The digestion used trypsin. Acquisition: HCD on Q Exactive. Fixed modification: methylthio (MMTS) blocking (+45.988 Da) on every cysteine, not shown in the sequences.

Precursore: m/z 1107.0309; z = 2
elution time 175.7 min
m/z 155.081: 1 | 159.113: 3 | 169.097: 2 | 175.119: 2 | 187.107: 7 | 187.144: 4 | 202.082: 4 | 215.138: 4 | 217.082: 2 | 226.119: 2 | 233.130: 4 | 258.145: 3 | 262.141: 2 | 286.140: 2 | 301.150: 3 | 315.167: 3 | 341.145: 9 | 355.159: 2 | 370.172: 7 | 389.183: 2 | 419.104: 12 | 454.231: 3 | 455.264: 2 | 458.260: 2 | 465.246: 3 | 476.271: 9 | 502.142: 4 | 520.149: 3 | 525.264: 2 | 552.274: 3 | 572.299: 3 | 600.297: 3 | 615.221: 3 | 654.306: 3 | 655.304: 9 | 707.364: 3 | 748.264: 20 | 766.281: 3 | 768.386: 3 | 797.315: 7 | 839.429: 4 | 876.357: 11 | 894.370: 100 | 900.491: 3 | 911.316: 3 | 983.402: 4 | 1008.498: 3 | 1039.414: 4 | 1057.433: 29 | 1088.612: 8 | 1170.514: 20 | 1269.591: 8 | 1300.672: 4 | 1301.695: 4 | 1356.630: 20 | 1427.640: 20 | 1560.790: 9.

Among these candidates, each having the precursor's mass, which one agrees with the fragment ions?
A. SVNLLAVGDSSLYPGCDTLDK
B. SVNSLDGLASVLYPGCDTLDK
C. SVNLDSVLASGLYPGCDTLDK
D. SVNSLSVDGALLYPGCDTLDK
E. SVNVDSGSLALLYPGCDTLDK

Answer B: SVNSLDGLASVLYPGCDTLDK.

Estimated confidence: 0.99
Fragment assignments: 155.081 int. PG | 159.113 a2 | 169.097 b2-H2O | 187.107 b2 | 187.144 int. TL-CO | 202.082 int. NS | 215.138 int. TL | 217.082 int. DT | 258.145 int. ASV | 262.141 y2 | 286.140 int. LDG | 301.150 b3 | 315.167 int. NSL | 370.172 b4-H2O | 419.104 int. PGCD | 458.260 y4-H2O | 476.271 y4 | 520.149 int. PGCDT | 655.304 b7-H2O | 768.386 b8-H2O | 797.315 y7 | 839.429 b9-H2O | 876.357 y8-H2O | 894.370 y8 | 1039.414 y9-H2O | 1057.433 y9 | 1170.514 y10 | 1269.591 y11 | 1427.640 y13